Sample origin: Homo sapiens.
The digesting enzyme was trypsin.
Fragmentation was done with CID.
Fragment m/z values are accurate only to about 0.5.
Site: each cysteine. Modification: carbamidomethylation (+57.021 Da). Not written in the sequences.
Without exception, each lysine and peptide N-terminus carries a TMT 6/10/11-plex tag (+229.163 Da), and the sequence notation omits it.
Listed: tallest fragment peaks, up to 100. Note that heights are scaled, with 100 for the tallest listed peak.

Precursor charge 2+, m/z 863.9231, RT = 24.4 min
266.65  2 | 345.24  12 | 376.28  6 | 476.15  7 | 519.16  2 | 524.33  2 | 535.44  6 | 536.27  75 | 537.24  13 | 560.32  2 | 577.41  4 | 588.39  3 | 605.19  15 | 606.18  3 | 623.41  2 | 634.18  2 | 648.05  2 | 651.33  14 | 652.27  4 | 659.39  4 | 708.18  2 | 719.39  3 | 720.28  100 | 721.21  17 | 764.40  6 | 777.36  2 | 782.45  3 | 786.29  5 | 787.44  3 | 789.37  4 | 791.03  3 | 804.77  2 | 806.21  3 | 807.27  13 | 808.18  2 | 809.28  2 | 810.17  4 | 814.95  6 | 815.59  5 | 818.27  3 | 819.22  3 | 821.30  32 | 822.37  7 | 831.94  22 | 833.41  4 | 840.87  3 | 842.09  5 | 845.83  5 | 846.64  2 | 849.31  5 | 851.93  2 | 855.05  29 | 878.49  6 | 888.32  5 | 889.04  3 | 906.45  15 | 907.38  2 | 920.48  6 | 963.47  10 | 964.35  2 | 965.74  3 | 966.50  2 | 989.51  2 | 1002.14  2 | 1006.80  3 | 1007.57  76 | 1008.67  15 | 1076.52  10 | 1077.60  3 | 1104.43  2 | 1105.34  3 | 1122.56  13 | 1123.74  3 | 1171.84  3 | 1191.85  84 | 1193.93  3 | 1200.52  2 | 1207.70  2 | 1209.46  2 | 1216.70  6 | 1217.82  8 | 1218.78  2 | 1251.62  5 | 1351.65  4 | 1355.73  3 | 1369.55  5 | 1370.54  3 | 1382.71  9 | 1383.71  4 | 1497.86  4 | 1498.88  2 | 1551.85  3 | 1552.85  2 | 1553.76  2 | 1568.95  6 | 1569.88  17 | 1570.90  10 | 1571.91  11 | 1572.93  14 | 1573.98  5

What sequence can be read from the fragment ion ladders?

The uncharged mass of the precursor at m/z 863.9231 (2+) is 1725.832 Da.

y ladder (C-terminus first), start = water + proton (19.018):
y1 376.28: +357.26 = K(+229.16)
y2 536.27: +159.99 = C(+57.02)
y3 651.33: +115.06 = D
y4 764.40: +113.07 = L/I
y5 821.30: +56.90 = G
y6 920.48: +99.18 = V
y7 1007.57: +87.09 = S
y8 1122.56: +114.99 = D
y9 1251.62: +129.06 = E
y10 1382.71: +131.09 = M
MH+ minus the last y ion: 344.13 = D with the terminal +229.16

b ladder as read from the N-terminus, with a proton (1.007) as the base:
b1 345.24: +344.23 = D with the terminal +229.16
b2 476.15: +130.91 = M
b3 605.19: +129.04 = E
b4 720.28: +115.09 = D
b5 807.27: +86.99 = S
b6 906.45: +99.18 = V
b7 963.47: +57.02 = G
b8 1076.52: +113.05 = L/I
b10 1351.65: +275.13 = a gap, perhaps C(+57.02) + D, or F + Q, or M(+15.99) + Q
Delta mass, final b ion to full peptide (MH+ minus water): 357.18 = K(+229.16)

With a calculated mass of 1725.832 Da, DMEDSVGLDCK is the matched peptide. The steps do not tell L from I, so the letters chosen there are not shown by the ladders.

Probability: 99%
Peak labels:
720.28 b4
1007.57 y7
536.27 y2
821.30 y5
855.05 precursor-18(2+)
721.21 b4 M+1
1008.67 y7 M+1
605.19 b3
906.45 b6
651.33 y3
807.27 b5
537.24 y2 M+1
1122.56 y8
345.24 b1
963.47 b7
1076.52 b8
1382.71 y10
822.37 y5 M+1
476.15 b2
764.40 y4
920.48 y6
376.28 y1
1251.62 y9
888.32 b6-18
1383.71 y10 M+1
652.27 y3 M+1
789.37 b5-18
1351.65 b10
606.18 b3 M+1
1123.74 y8 M+1
1077.60 b8 M+1
808.18 b5 M+1
964.35 b7 M+1
907.38 b6 M+1
989.51 y7-18